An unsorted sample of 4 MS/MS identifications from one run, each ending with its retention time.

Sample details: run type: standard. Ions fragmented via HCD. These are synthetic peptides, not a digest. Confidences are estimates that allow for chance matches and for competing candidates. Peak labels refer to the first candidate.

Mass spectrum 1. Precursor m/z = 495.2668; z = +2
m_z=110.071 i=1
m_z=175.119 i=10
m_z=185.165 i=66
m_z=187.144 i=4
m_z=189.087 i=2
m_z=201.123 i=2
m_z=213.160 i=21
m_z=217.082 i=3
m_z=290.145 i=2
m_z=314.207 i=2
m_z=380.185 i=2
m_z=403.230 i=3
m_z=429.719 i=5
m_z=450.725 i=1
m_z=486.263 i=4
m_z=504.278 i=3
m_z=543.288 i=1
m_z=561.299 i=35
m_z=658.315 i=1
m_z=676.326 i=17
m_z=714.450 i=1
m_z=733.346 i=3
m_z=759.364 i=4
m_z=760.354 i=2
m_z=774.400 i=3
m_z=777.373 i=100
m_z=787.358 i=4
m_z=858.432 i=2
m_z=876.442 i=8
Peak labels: y1 175.119 | a2 185.165 | internal TD-CO 189.087 | internal VT 201.123 | b2 213.160 | internal TD 217.082 | y2 290.145 | b3 314.207 | y7-H2O 2+ 380.185 | y3 403.230 | y8-H2O 2+ 429.719 | y4 504.278 | y5-H2O 543.288 | y5 561.299 | y6-H2O 658.315 | y6 676.326 | y7-H2O 759.364 | y7-NH3 760.354 | y7 777.373 | y8-H2O 858.432 | y8 876.442
Proposed peptide: LVTDGTLDR - 0.99
Retention time: 25.2 min

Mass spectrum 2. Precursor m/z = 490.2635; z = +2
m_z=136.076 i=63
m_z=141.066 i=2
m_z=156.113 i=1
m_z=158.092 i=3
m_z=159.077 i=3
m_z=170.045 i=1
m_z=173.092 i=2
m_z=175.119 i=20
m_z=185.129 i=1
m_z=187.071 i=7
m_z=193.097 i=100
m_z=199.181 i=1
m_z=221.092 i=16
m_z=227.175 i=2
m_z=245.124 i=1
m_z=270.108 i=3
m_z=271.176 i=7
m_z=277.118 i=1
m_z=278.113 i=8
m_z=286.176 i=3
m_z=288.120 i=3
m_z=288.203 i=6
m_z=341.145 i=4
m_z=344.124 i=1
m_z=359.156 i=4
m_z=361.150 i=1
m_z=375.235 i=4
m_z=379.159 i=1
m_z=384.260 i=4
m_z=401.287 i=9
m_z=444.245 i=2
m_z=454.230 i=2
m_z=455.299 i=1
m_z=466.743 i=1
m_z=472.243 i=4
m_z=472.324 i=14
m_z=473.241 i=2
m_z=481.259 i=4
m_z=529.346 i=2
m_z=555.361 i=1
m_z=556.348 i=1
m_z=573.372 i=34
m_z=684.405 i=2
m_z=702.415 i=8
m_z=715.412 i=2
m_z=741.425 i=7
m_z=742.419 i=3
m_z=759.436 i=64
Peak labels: imm Y 136.076 | y1-NH3 158.092 | internal GE-CO 159.077 | internal TA 173.092 | y1 175.119 | internal AL 185.129 | internal GE 187.071 | a2 193.097 | internal LL-CO 199.181 | b2 221.092 | internal LL 227.175 | internal GET-H2O 270.108 | y2-NH3 271.176 | b3 278.113 | internal TAL 286.176 | internal GET 288.120 | y2 288.203 | internal GETA 359.156 | y3-NH3 384.260 | y3 401.287 | y4-NH3 455.299 | y4 472.324 | precursor-H2O 2+ 481.259 | y5-H2O 555.361 | y5-NH3 556.348 | y5 573.372 | y6-H2O 684.405 | y6 702.415 | y7-H2O 741.425 | y7 759.436
Proposed peptide: GYGETALLR - 0.99
Retention time: 31.4 min

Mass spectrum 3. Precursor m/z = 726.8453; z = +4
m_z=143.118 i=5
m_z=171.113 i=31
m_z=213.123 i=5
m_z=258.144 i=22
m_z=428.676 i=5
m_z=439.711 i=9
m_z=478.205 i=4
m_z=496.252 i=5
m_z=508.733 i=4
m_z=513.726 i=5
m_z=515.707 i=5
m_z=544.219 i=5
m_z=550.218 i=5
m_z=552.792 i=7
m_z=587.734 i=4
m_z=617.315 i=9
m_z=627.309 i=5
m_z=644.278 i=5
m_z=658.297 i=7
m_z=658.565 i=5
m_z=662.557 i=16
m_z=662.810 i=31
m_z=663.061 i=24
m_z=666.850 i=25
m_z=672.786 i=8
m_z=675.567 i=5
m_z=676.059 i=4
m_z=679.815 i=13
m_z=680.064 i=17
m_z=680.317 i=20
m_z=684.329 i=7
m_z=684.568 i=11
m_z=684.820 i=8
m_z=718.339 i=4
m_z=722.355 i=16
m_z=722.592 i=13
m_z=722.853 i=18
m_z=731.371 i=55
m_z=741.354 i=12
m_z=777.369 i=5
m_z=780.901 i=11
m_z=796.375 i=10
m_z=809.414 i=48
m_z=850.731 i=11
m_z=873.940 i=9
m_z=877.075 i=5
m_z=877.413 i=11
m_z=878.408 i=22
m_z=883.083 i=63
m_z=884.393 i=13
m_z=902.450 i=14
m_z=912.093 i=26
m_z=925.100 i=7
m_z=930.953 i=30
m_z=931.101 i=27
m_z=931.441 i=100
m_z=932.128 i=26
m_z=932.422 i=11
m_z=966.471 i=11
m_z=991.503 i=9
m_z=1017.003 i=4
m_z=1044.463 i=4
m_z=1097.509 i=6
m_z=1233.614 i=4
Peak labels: a2 143.118 | b2 171.113 | b3 258.144 | y7 2+ 439.711 | b9-H2O 2+ 478.205 | y8 2+ 496.252 | b10-H2O 2+ 513.726 | y9 2+ 552.792 | y10 2+ 617.315 | y5 627.309 | b13 2+ 644.278 | y24 4+ 662.557 | y24 4+ 13C 662.810 | y24 4+ 13C2 663.061 | y11 2+ 666.850 | b14 2+ 672.786 | precursor-H2O 4+ 722.355 | precursor-NH3 4+ 722.592 | y12-NH3 2+ 722.853 | y12 2+ 731.371 | y6 741.354 | y21 3+ 777.369 | y13 2+ 780.901 | y22 3+ 796.375 | y14 2+ 809.414 | y23 3+ 850.731 | y15 2+ 873.940 | b25 3+ 877.075 | b25 3+ 13C 877.413 | y7 878.408 | y24 3+ 883.083 | y16 2+ 902.450 | y25 3+ 912.093 | y17 2+ 930.953 | y26 3+ 931.101 | y18 2+ 966.471 | y8 991.503 | y19 2+ 1017.003 | b10 1044.463 | y10 1233.614
Proposed peptide: LGSPYGHC[Carbamidomethyl]TAGGEGVEVELLHNTSYTR - 0.99
Retention time: 36.4 min

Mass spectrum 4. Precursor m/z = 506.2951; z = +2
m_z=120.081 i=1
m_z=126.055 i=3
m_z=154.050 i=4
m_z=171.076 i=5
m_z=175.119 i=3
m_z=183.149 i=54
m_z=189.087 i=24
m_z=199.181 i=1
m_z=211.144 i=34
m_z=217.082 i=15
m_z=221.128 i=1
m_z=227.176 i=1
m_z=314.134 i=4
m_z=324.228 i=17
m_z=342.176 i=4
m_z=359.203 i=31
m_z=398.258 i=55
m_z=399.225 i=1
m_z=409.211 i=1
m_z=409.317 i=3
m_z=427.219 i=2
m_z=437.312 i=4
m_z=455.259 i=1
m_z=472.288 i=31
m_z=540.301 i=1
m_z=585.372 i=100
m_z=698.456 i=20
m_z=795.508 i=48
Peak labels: y1 175.119 | internal PI-CO 183.149 | a2 189.087 | internal IL-CO 199.181 | internal PI 211.144 | b2 217.082 | internal IL 227.176 | b3 314.134 | internal PIL 324.228 | y3-NH3 342.176 | y3 359.203 | y7 2+ 398.258 | a4 399.225 | b4-H2O 409.211 | b4 427.219 | internal PILL 437.312 | y4-NH3 455.259 | y4 472.288 | b5 540.301 | y5 585.372 | y6 698.456 | y7 795.508
Proposed peptide: SEPILLPSR - 0.99
Retention time: 34.7 min